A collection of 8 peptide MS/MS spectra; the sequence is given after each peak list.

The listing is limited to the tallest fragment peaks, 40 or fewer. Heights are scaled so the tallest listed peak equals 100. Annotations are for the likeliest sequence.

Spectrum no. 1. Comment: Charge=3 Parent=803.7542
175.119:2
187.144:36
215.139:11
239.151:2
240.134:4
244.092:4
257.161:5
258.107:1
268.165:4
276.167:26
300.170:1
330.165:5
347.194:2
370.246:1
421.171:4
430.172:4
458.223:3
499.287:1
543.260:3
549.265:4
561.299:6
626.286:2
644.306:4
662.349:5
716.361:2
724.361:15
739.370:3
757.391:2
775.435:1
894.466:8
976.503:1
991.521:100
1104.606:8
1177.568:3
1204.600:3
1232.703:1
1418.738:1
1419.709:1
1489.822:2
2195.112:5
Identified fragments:
- 175.119: y1
- 187.144: a2
- 215.139: b2
- 244.092: internal DQ
- 257.161: internal QK
- 258.107: internal EQ
- 268.165: internal IPG
- 276.167: y2
- 300.170: internal WL
- 330.165: b3
- 370.246: internal QKI
- 421.171: internal YEQ
- 430.172: internal DQW
- 458.223: b4
- 499.287: internal EQKI
- 543.260: internal LDQW
- 549.265: internal YEQK
- 561.299: y5
- 626.286: b5-H2O
- 644.306: b5
- 724.361: y6
- 739.370: b6-H2O
- 757.391: b6
- 894.466: y8
- 976.503: y16++
- 991.521: y9
- 1104.606: y10
- 1177.568: b9
- 1232.703: y11
- 1418.738: b11
- 1489.822: y13
- 2195.112: y18
ID: TLDQWLYEQKIPGIYGIDTR, near certain

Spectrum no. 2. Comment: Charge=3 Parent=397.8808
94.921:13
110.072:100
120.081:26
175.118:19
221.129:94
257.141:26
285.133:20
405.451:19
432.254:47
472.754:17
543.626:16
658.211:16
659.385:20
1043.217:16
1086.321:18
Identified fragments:
- 110.072: imm H
- 120.081: imm F
- 175.118: y1
- 221.129: a2
- 257.141: internal FH-CO
- 285.133: internal FH
- 432.254: y3
- 659.385: y6
ID: TFHFAGVKER, very likely

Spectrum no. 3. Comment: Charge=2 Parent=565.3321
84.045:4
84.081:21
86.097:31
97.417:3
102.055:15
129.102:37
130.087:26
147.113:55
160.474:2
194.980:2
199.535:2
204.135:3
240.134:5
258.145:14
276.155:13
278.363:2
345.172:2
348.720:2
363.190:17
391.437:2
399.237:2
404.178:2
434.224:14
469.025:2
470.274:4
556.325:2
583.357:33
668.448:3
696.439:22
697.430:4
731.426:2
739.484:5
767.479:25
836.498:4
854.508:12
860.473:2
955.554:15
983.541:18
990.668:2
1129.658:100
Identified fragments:
- 84.045: imm E-H2O
- 84.081: imm K-NH3
- 86.097: imm L/I
- 102.055: imm E
- 129.102: y1-H2O
- 130.087: y1-NH3
- 147.113: y1
- 258.145: y2-H2O
- 276.155: y2
- 345.172: y3-H2O
- 348.720: b6++
- 363.190: y3
- 399.237: b3
- 434.224: y4
- 470.274: b4
- 556.325: prec-H2O++
- 583.357: b5
- 668.448: a6
- 696.439: b6
- 731.426: y7
- 739.484: a7
- 767.479: b7
- 836.498: b8-H2O
- 854.508: b8
- 860.473: y8
- 955.554: y9-H2O
- 983.541: b9
- 1129.658: prec
ID: RIEAIIASEK, near certain

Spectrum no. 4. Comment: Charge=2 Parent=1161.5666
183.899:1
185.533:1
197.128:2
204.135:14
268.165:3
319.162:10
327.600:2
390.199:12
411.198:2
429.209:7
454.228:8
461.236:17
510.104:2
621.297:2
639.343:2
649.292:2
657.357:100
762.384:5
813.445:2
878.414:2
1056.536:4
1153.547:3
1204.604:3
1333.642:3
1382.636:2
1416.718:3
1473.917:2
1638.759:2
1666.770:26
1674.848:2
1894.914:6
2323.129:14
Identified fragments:
- 197.128: internal VP
- 204.135: y2
- 268.165: internal PVA
- 319.162: y3
- 390.199: y4
- 411.198: b4-H2O
- 429.209: b4
- 454.228: internal PVAAD
- 461.236: y5
- 621.297: a6
- 639.343: y7-H2O
- 649.292: b6
- 657.357: y7
- 762.384: b7
- 813.445: y9
- 1056.536: y11
ID: NDKAGYIDLEFDQGVPVAADGK, very likely

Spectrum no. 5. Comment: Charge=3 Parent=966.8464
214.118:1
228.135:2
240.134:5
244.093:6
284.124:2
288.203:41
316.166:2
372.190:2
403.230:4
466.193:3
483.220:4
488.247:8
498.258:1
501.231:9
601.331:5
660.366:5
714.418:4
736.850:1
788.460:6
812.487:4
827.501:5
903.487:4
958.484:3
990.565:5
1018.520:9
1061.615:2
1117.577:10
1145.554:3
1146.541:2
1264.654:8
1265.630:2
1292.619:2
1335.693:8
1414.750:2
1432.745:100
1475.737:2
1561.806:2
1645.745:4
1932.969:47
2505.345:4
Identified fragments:
- 488.247: y4
- 601.331: y5
- 714.418: y6
- 812.487: b8
- 827.501: y7
- 990.565: y8
ID: TKSPATLIPETAVNPADMAYIILPESR, very likely

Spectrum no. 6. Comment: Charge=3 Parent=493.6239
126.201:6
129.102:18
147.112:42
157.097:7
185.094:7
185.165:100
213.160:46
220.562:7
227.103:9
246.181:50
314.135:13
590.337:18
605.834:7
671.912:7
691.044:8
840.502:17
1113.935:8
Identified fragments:
- 129.102: y1-H2O
- 147.112: y1
- 157.097: internal SP-CO
- 185.094: internal SP
- 185.165: a2
- 213.160: b2
- 227.103: internal PE
- 246.181: y2
- 314.135: internal SPE
- 590.337: y10++
ID: IVSPEILHKTDVK, very likely

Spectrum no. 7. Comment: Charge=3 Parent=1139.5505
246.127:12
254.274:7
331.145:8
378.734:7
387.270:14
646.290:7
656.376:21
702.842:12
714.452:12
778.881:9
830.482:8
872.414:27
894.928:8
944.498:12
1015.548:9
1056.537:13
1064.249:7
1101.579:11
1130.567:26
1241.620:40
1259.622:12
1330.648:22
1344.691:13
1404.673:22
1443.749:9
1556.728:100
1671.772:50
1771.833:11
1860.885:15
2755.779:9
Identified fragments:
- 387.270: y3
- 702.842: b13++
- 714.452: y6
- 778.881: y14++
- 872.414: b8
- 944.498: y8
- 1015.548: y9
- 1056.537: b10
- 1130.567: y10
- 1241.620: b12
- 1259.622: y11
- 1330.648: y12
- 1404.673: b13
- 1556.728: y14
- 1671.772: y15
- 1860.885: b17
ID: GRTEEALDALNAYLEVDPEAEDADDVLDVIR, very likely

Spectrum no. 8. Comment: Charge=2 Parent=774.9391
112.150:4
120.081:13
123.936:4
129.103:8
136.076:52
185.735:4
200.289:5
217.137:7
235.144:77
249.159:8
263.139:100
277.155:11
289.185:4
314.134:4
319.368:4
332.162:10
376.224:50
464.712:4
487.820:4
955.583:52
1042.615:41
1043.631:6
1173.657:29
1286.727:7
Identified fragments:
- 129.103: y1-H2O
- 136.076: imm Y
- 235.144: a2
- 249.159: internal YL-CO
- 263.139: b2
- 277.155: internal YL
- 314.134: internal SPE
- 332.162: internal LMS
- 376.224: b3
- 955.583: y9
- 1042.615: y10
- 1173.657: y11
- 1286.727: y12
ID: VYLMSPELASVVIK, very likely

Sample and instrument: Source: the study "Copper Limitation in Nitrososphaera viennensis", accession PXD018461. The origin of the sample is Nitrososphaera viennensis EN76. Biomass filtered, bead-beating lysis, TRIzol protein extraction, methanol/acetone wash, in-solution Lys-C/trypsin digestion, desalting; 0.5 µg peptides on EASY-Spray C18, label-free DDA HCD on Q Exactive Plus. Digestion was done with trypsin. Spectrometer: Q Exactive Plus. Fragment m/z values are singly charged equivalents where a charge could be assigned, and as recorded otherwise.